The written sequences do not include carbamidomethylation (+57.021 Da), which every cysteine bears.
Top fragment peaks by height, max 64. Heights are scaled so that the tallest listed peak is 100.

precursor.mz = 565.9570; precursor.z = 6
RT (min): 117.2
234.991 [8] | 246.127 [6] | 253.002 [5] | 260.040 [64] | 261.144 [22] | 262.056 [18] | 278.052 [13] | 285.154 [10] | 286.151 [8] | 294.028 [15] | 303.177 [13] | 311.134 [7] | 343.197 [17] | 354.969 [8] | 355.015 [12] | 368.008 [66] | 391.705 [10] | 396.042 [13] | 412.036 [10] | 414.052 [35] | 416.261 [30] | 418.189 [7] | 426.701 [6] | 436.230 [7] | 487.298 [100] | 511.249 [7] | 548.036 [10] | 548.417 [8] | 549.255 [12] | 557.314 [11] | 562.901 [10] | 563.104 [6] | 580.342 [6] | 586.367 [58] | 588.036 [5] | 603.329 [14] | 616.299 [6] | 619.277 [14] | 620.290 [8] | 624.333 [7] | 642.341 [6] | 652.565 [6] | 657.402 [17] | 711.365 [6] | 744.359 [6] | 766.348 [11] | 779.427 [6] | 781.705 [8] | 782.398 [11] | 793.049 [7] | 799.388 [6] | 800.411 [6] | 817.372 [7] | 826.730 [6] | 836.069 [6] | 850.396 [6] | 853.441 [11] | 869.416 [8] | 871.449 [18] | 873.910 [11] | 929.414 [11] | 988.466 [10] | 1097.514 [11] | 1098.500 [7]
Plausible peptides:
1. TQLGEDHEKTKESSEYLKCLTQQAVALQR	highly likely, 90%
Precursor mass error: +2.9 ppm
Intensity explained: 32%
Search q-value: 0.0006
Peak labels: 303.18 = y2, 416.26 = y3, 487.30 = y4, 586.37 = y5, 657.40 = y6, 343.20 = b3, 850.40 = b15++, 988.47 = b17++, 793.05 = b20+++, 826.73 = b21+++, 869.42 = b22+++, 286.15 = y2-NH3, 511.25 = b5-H2O

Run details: The study's record names Homo sapiens and Mus musculus. The digestion used trypsin. For these measurements the instrument was Q Exactive.